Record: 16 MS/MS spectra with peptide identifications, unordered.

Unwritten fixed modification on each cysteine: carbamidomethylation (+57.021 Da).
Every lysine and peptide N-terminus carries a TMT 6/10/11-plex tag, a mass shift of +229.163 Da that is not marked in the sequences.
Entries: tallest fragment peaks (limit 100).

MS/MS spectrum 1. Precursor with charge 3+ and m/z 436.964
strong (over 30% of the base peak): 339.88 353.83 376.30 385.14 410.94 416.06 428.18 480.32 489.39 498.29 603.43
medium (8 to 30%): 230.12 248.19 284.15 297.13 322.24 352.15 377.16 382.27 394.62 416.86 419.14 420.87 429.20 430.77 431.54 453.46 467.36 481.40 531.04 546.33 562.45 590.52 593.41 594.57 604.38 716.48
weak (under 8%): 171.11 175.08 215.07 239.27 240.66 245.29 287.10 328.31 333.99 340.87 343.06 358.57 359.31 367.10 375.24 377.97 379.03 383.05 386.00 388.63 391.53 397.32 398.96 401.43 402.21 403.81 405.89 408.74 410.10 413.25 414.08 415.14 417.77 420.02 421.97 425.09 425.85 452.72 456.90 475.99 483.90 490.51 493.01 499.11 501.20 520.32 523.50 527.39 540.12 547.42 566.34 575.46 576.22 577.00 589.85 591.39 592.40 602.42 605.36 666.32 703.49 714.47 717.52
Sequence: IHLIGGIK (confidence 99%)
Assignments: 376.30 y1, 603.43 y4, 480.32 b2, 353.83 b4^2, 489.39 y2, 410.94 b6^2, 593.41 b3, 297.13 b3^2, 604.38 y4 M+1, 467.36 b7^2, 546.33 y3, 382.27 b5^2, 377.16 y1 M+1, 481.40 b2 M+1, 594.57 b3 M+1, 716.48 y5, 490.51 y2 M+1, 547.42 y3 M+1

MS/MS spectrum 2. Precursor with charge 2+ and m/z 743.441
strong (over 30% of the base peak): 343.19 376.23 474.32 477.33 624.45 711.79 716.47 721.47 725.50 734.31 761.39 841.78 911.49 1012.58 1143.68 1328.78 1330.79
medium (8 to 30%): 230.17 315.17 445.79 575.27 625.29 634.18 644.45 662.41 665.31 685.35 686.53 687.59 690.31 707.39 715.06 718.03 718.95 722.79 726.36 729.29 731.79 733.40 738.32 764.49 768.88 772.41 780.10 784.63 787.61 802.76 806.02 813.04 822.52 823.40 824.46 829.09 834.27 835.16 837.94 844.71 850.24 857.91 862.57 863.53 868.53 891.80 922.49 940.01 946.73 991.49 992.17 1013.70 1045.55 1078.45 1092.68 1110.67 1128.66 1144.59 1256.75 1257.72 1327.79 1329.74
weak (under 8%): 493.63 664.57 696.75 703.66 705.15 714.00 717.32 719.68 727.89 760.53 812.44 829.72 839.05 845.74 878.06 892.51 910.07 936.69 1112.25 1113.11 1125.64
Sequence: IMTSVTFTK (confidence 99%)
Assignments: 734.31 precursor-18^2, 725.50 y4, 1143.68 y8, 1012.58 y7, 477.33 y2, 343.19 b1, 761.39 b5, 911.49 y6, 474.32 b2, 624.45 y3, 376.23 y1, 662.41 b4, 575.27 b3, 862.57 b6, 315.17 a1, 1110.67 b8, 644.45 b4-18, 863.53 b6 M+1, 1144.59 y8 M+1, 1013.70 y7 M+1, 991.49 b7-18, 625.29 y3 M+1, 1092.68 b8-18, 726.36 y4 M+1, 1125.64 y8-18

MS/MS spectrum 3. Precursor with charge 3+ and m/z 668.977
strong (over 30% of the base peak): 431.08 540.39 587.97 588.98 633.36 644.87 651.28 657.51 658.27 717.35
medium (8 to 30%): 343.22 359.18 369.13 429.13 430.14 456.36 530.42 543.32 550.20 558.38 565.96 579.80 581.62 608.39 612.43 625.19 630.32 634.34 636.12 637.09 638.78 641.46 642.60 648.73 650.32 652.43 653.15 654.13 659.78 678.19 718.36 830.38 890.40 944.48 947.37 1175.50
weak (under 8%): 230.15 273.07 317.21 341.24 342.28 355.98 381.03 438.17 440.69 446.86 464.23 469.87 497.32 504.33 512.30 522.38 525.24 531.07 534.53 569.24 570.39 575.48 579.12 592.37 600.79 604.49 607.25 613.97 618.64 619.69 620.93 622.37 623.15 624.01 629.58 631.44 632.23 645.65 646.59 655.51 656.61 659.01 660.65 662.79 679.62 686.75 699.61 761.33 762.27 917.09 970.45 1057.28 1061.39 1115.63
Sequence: NSSDQEGNNISSSSGHR (confidence 99%)
Assignments: 717.35 y7, 644.87 b10^2, 633.36 b4, 830.38 y8, 890.40 b6, 630.32 y6, 718.36 y7 M+1, 456.36 y4, 1175.50 b9, 947.37 b7, 543.32 y5, 359.18 y7^2, 369.13 y3, 944.48 y9, 558.38 y11^2, 634.34 b4 M+1, 761.33 b5, 631.44 y6 M+1, 525.24 y5-18, 762.27 b5 M+1, 1115.63 y11

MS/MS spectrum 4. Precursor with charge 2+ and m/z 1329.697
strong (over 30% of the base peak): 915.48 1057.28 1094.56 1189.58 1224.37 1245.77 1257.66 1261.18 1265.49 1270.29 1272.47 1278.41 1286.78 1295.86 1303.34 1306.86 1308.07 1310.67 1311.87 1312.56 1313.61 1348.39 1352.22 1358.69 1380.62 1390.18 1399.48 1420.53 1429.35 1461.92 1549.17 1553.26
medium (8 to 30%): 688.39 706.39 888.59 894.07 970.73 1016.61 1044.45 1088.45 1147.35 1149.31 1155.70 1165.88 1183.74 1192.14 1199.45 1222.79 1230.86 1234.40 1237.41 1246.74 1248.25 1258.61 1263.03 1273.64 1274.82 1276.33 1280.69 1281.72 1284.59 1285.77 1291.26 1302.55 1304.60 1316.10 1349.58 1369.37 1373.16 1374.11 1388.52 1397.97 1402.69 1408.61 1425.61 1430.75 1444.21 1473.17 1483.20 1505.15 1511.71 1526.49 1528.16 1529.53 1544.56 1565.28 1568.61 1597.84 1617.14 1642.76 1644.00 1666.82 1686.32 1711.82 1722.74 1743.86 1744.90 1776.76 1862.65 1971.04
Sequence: VPYVAQEIQEEIDELLQEQR (confidence 90%)
Assignments: 1257.66 b9, 1272.47 y10, 915.48 y7, 1016.61 b7, 1642.76 y13, 1258.61 b9 M+1, 1511.71 y12-18, 1971.04 y16, 1743.86 b13, 1529.53 y12, 1273.64 y10 M+1, 688.39 b4, 1744.90 b13 M+1

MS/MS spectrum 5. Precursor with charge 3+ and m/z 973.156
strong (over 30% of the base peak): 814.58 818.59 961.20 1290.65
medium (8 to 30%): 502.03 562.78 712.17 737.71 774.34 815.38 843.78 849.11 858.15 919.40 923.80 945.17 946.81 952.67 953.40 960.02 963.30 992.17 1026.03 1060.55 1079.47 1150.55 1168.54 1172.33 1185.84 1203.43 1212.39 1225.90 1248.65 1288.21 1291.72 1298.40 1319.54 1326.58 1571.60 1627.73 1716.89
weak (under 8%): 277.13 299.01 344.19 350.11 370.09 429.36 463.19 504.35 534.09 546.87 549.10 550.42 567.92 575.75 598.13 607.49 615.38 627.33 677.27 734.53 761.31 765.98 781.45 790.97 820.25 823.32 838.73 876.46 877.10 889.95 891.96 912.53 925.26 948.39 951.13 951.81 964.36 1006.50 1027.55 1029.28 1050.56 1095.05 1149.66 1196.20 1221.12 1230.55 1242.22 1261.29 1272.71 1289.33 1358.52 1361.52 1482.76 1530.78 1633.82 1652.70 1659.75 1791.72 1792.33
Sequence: LPNTYPNSSSPGPGGLGGSVHYATMAR (confidence 99%)
Assignments: 814.58 y17^2, 1290.65 b10, 818.59 b5, 1291.72 b10 M+1, 737.71 y15^2, 1627.73 y17, 1288.21 y26^2, 858.15 y18^2, 945.17 y20^2, 1026.03 b20-18^2, 849.11 y18-18^2 or y7, 1203.43 b9, 1319.54 y13, 712.17 y6, 546.87 y10^2, 1530.78 y16, 765.98 y16^2, 1050.56 y22^2, 1149.66 y11, 948.39 y8, 549.10 y5

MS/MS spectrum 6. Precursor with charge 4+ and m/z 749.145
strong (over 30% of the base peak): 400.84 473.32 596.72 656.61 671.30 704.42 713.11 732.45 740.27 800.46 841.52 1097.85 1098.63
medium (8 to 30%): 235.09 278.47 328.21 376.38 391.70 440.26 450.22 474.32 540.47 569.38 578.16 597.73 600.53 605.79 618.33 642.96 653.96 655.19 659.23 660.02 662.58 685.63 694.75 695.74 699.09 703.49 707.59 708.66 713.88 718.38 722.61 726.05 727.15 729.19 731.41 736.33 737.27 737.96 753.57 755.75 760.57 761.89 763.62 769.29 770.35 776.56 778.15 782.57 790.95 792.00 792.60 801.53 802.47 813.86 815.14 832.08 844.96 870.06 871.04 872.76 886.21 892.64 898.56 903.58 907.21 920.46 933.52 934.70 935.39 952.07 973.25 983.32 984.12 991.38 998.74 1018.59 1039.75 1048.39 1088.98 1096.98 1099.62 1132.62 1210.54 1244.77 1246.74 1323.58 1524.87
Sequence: DSSSMMQTLLTVTQNVEVPETPK (confidence 99%)
Assignments: 400.84 y5^2, 473.32 y2, 1097.85 b18^2, 800.46 y5, 713.11 b11^2, 376.38 y1, 474.32 y2 M+1, 703.49 y4, 801.53 y5 M+1, 1323.58 b10, 892.64 y14^2, 1210.54 b9 or b20^2

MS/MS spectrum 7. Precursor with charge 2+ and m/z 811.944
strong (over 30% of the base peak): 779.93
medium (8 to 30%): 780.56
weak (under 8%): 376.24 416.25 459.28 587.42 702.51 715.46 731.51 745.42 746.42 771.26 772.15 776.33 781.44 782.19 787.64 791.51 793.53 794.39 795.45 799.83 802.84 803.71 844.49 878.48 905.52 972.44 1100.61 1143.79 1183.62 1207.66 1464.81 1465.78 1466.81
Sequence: ADSLEVQQM(ox)K (confidence 90%)
Assignments: 416.25 b2, 745.42 b5, 802.84 precursor-18^2, 1207.66 y8, 878.48 y5, 844.49 b6, 376.24 y1, 746.42 b5 M+1, 1100.61 b8

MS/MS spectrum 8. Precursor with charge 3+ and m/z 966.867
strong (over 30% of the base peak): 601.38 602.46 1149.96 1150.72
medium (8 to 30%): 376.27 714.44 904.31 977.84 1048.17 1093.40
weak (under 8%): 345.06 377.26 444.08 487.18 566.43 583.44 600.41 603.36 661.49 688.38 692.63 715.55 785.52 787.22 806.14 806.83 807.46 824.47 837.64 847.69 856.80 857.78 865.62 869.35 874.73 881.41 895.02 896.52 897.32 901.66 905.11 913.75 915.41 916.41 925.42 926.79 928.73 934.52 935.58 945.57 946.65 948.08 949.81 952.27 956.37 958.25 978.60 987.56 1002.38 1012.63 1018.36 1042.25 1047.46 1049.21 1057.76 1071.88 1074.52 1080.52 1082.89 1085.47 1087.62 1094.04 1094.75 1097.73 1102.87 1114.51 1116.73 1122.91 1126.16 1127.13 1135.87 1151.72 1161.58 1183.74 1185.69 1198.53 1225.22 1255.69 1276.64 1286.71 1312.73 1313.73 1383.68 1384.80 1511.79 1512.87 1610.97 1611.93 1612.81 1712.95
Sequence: IQEIIEDLEAQVTLECAIPQK (confidence 99%)
Assignments: 601.38 y3, 1149.96 b18^2 or y18^2, 602.46 y3 M+1, 1093.40 b17^2 or y17^2, 904.31 b14-18^2, 977.84 b15^2, 714.44 y4, 376.27 y1, 806.14 b12^2, 1610.97 b12, 1511.79 b11, 600.41 b3, 1312.73 b9, 715.55 y4 M+1, 1313.73 b9 M+1, 1512.87 b11 M+1, 377.26 y1 M+1

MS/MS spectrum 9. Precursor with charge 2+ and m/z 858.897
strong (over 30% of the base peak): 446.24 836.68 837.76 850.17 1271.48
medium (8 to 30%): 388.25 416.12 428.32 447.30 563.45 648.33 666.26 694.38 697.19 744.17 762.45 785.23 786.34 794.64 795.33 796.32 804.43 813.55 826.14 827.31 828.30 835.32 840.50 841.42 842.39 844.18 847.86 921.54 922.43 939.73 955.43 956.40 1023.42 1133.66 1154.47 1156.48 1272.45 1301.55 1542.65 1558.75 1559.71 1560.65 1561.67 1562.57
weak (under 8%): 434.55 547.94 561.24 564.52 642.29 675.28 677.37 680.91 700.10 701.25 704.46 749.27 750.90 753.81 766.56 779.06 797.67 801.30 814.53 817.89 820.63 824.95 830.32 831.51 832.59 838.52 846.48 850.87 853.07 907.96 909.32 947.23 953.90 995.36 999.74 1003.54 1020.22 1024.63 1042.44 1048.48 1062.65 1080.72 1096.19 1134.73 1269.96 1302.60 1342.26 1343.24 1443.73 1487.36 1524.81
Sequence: GEFMTCSNDATVR (confidence 99%)
Assignments: 1271.48 b9, 446.24 y4, 850.17 precursor-18^2, 1301.55 y11, 416.12 b2, 1154.47 y10, 1272.45 b9 M+1, 694.38 b4, 795.33 b5, 1023.42 y9, 388.25 a2, 955.43 b6, 922.43 y8, 1542.65 b12, 1156.48 b8, 762.45 y7, 666.26 a4, 796.32 b5 M+1, 447.30 y4 M+1, 428.32 y4-18, 1443.73 b11, 561.24 y5, 1302.60 y11 M+1, 1042.44 b7, 675.28 y6

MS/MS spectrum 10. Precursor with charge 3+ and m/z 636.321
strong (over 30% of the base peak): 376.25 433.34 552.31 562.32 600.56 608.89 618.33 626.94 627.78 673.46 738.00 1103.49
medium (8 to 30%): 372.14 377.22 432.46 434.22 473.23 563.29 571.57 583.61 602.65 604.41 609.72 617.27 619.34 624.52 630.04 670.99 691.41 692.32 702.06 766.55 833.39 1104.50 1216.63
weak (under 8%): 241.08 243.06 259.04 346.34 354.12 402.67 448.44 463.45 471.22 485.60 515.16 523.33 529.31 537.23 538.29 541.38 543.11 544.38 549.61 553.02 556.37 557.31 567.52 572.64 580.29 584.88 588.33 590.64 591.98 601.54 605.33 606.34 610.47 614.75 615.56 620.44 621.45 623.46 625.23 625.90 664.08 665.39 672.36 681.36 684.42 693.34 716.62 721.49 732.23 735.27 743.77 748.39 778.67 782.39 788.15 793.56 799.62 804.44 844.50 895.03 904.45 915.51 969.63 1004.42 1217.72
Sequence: M(ox)YSFDDVLEEGK (confidence 99%)
Assignments: 433.34 y2, 673.46 b9^2, 738.00 b10^2, 608.89 b8^2, 562.32 y3, 552.31 b7^2, 376.25 y1, 1103.49 b7, 691.41 y4, 1216.63 b8, 766.55 b11^2, 434.22 y2 M+1, 563.29 y3 M+1, 1104.50 b7 M+1, 692.32 y4 M+1, 1217.72 b8 M+1, 1004.42 b6, 544.38 y3-18, 804.44 y5, 684.42 y10^2

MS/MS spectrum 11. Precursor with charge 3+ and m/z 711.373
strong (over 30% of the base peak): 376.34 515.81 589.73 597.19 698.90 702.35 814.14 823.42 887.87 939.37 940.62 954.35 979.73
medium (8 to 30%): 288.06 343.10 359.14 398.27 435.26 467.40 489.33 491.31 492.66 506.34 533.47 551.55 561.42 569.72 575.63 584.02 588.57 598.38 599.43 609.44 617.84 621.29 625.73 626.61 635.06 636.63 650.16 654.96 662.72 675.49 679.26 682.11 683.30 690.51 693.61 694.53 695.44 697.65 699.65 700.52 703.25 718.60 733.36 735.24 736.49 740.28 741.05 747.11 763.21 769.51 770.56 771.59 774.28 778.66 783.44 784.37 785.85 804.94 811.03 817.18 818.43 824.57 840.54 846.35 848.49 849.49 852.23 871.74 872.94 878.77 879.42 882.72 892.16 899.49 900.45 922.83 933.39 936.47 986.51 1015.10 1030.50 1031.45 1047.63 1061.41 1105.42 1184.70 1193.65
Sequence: IAQDLEMYGVNYFAIR (confidence 90%)
Assignments: 814.14 b12^2, 939.37 y8, 979.73 b15^2, 887.87 b13^2, 515.81 b7^2, 597.19 b8^2, 783.44 y6, 675.49 b10^2, 506.34 y4, 359.14 y3, 682.11 y11^2, 899.49 b6, 1030.50 b7, 784.37 y6 M+1, 288.06 y2, 343.10 b1, 900.45 b6 M+1, 1193.65 b8

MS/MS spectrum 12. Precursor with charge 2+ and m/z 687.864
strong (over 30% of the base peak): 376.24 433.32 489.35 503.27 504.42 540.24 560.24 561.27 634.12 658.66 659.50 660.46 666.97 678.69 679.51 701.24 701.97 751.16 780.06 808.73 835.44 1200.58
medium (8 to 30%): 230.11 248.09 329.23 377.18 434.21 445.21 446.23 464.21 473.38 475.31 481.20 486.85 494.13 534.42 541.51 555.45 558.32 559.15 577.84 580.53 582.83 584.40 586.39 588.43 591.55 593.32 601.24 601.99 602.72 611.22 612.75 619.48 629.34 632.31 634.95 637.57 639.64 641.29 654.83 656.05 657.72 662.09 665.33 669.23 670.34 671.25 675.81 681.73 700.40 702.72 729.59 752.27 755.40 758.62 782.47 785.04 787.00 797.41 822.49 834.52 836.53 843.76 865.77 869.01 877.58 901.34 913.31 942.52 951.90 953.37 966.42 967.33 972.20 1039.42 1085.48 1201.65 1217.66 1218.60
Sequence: FSELEHLDR (confidence 90%)
Assignments: 678.69 precursor-18^2, 540.24 y4, 1200.58 b8, 835.44 b5, 669.23 y5, 1201.65 b8 M+1, 593.32 b3, 782.47 y6, 836.53 b5 M+1, 464.21 b2, 1085.48 b7

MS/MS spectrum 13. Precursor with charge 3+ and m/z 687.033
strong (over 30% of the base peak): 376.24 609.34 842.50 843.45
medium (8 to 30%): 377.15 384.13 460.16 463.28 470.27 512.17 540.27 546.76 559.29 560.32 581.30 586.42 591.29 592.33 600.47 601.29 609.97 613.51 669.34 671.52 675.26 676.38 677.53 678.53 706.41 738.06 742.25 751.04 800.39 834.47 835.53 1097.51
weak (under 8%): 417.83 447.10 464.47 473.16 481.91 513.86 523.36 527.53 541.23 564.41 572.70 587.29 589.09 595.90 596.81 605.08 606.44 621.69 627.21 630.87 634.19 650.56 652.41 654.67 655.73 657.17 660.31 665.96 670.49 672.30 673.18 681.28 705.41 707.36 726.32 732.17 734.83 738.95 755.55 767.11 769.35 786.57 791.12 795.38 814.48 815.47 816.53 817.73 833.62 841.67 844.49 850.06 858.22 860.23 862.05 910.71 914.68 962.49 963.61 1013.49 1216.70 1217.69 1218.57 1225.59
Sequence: DTLPWPSAQQDQSK (confidence 99%)
Assignments: 842.50 b13^2 or b5, 609.34 y9^2, 376.24 y1, 463.28 y2, 559.29 b3, 677.53 b10^2, 600.47 y9-18^2, 706.41 y4, 591.29 y3, 751.04 y11^2, 834.47 y5, 540.27 b8-18^2, 613.51 b9^2, 377.15 y1 M+1, 835.53 y5 M+1, 470.27 b6^2, 1097.51 b8, 1225.59 b9, 707.36 y4 M+1, 464.47 y2 M+1, 962.49 y6, 1217.69 y9, 1218.57 y9 M+1

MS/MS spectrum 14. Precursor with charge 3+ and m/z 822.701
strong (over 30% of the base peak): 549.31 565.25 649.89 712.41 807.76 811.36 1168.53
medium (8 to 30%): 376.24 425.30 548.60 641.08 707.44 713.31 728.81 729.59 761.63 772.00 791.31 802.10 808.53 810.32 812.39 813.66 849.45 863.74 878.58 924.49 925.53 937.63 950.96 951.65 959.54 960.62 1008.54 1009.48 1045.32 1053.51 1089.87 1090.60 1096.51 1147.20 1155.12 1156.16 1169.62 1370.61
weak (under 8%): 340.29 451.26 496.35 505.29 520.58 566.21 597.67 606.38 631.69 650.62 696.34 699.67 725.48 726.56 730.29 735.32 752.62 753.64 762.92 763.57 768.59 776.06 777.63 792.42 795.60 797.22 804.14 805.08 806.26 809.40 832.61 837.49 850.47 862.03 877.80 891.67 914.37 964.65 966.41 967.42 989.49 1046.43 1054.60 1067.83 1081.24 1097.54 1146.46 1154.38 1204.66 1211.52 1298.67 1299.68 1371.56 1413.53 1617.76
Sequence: FGDFDIEDSDSCHFNYLR (confidence 99%)
Assignments: 811.36 b5, 712.41 y5, 649.89 y10^2, 1168.53 b8, 549.31 b3, 565.25 y4, 849.45 y6, 924.49 b6, 959.54 y15^2, 1008.54 b15^2, 1096.51 y8, 1053.51 b7, 1370.61 b10, 1009.48 y7, 707.44 y11^2, 812.39 b5 M+1, 1089.87 b16^2, 1045.32 y17^2, 425.30 y6^2, 1169.62 b8 M+1, 951.65 b14^2, 713.31 y5 M+1, 925.53 b6 M+1, 772.00 y12^2, 566.21 y4 M+1, 1211.52 y9, 850.47 y6 M+1, 451.26 y3, 1617.76 b12, 696.34 b4, 1413.53 y11, 1298.67 y10, 1097.54 y8 M+1, 505.29 y7^2, 1054.60 b7 M+1, 606.38 y9^2, 1371.56 b10 M+1, 1146.46 b17^2

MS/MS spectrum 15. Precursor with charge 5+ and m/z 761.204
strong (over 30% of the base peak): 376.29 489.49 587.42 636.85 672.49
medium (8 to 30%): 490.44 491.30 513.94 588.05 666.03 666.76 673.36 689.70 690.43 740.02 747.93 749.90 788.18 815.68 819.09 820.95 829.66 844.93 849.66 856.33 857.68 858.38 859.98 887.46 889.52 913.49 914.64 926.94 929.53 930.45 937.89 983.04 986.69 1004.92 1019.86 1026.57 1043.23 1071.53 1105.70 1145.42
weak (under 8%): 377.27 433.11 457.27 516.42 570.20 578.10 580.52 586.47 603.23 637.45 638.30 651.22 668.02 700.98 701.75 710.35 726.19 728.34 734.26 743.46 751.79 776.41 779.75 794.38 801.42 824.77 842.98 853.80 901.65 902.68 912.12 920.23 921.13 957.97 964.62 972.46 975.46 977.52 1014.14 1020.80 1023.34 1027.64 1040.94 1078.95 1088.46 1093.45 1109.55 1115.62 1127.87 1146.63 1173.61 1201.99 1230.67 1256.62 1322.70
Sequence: LAGGNDVGIFVAGIQEGTSAEQEGLQEGDQILK (confidence 90%)
Assignments: 489.49 y2, 376.29 y1, 636.85 y9^2 or b11^2, 672.49 b12^2, 587.42 b10^2, 1026.57 b9, 490.44 y2 M+1, 914.64 b17^2, 513.94 b9^2, 856.33 b7, 913.49 b8, 1145.42 y19^2, 1173.61 b10, 1027.64 b9 M+1, 377.27 y1 M+1

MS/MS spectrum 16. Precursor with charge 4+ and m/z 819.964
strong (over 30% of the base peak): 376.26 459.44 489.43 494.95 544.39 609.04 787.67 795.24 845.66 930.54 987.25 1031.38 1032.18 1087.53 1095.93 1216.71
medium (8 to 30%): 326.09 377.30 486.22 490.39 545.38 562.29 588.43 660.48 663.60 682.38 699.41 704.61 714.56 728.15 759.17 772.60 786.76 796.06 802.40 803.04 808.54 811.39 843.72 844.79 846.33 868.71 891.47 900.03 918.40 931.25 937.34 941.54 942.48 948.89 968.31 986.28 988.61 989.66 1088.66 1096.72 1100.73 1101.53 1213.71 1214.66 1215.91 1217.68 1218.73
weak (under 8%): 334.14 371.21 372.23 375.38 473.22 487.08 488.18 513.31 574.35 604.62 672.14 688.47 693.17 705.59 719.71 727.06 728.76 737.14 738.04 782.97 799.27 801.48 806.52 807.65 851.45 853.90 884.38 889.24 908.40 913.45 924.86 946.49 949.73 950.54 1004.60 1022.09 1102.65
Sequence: IVAFADAAVEPIDFPIAPVYAASMVLK (confidence 99%)
Assignments: 1031.38 y17^2, 376.26 y1, 489.43 y2, 1216.71 b10, 795.24 y13^2, 609.04 b10^2, 494.95 b8^2, 459.44 b7^2, 1095.93 y18^2, 1087.53 b9, 1217.68 b10 M+1, 988.61 b8, 588.43 y3, 1088.66 b9 M+1, 490.39 y2 M+1, 868.71 y14^2, 660.48 b4, 377.30 y1 M+1, 989.66 b8 M+1, 806.52 y5, 513.31 b3

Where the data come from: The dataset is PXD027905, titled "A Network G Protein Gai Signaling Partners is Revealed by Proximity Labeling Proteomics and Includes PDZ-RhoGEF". organism=Homo sapiens. Digestion protease: trypsin. The mass spectrometer used was Orbitrap Fusion, with CID as the fragmentation method. Low-resolution MS/MS; allow 0.5 m/z on fragment masses.